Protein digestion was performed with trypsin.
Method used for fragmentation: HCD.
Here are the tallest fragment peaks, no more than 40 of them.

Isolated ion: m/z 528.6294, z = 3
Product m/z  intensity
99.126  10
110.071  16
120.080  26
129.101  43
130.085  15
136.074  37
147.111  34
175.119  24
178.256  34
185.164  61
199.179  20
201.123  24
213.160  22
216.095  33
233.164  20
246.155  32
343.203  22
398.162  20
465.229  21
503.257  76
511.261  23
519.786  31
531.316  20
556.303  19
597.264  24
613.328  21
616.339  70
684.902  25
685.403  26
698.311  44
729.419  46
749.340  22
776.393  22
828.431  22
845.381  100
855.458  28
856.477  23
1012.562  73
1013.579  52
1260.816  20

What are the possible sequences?
1) SQLDKPSVLLQEAR (prob. 0.99)

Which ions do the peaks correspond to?
175.12 (y1), 216.10 (b2), 246.16 (y2), 503.26 (y4), 616.34 (y5), 684.90 (y12^2), 685.40 (y12^2 M+1), 729.42 (y6), 855.46 (b8), 1012.56 (y9)